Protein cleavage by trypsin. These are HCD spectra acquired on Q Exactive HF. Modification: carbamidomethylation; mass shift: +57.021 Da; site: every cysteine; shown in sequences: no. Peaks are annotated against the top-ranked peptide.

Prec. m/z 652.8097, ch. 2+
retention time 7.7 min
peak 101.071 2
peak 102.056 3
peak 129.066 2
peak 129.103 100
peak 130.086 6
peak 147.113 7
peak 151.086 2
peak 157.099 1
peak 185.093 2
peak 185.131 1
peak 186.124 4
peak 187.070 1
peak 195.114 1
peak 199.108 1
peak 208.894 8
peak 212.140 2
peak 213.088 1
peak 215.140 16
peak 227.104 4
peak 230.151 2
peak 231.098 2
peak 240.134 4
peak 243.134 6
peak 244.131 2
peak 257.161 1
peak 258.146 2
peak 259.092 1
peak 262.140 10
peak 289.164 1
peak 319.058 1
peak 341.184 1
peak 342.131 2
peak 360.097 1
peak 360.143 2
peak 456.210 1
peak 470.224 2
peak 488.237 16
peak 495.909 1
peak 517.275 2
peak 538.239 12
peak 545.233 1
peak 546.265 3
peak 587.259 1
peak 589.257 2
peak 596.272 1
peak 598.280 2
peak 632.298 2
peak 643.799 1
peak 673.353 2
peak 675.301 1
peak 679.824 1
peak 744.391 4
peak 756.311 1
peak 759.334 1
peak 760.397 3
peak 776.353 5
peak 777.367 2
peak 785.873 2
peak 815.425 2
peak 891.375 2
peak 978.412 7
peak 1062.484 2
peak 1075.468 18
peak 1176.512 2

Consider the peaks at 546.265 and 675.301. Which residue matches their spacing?
The step is 129.036; glutamate (E) has residue mass 129.043 and matches it.

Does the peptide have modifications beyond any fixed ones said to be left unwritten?
No, nothing to report.

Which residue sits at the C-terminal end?
That is arginine (R).

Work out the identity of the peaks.
mz,ion
289.164,y2
546.265,y4
675.301,y5
776.353,y6
891.375,y7
978.412,y8
1075.468,y9
538.239,y9++
1176.512,y10
230.151,b2
759.334,y6-NH3
212.140,b2-H2O
643.799,parent-H2O++
101.071,imm. Q
102.056,imm. E

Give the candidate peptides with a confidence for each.
KTPSDTEQENR - 0.99

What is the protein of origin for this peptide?
Reticulon (RTN4, A0ABI7VS56), residues 978 to 988.

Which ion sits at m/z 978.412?
m/z 978.412 corresponds to y8, i.e. the last 8 residues (SDTEQENR), charge 1+.